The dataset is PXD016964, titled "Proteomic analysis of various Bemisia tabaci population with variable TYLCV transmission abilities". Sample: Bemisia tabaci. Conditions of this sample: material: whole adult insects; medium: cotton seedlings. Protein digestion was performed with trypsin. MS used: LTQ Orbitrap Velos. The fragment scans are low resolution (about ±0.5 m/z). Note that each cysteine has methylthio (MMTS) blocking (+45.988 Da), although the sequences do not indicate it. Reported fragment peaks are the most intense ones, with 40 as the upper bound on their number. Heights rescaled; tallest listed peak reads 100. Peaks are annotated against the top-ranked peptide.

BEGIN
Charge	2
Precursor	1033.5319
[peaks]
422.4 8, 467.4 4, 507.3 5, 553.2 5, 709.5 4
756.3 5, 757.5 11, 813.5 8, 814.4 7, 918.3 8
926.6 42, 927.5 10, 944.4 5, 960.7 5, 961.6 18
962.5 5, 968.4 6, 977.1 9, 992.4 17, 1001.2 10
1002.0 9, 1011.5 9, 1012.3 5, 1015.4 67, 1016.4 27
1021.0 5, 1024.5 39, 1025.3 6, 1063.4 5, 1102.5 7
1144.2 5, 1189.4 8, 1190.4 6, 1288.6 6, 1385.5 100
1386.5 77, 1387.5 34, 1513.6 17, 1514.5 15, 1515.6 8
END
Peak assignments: 756.3 = y7, 813.5 = y8, 944.4 = y9, 1102.5 = y11, 1189.4 = y12, 1288.6 = y13, 1385.5 = y14, 1513.6 = y15, 757.5 = y15++, 926.6 = y18++, 977.1 = y19++, 553.2 = b5, 1024.5 = precursor-H2O++, 1190.4 = y12 iso1, 1386.5 = y14 iso1, 1514.5 = y15 iso1
Proposed peptide: (ac)-ATPQIKPVSGTMGPGSGWPR (99%)
Modifications: acetylation on the N-terminus; Molecular formula: C91H144N26O27S; Theoretical neutral mass: 2065.0415 Da; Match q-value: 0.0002; Protein match: Cleavage and polyadenylation specificity factor subunit 5 (BEMITA_LOCUS8262, A0A9P0F576); Observed mass: 2065.049 Da; Order not fixed by the main ion series: P3-I5, G10-T11, P14-R20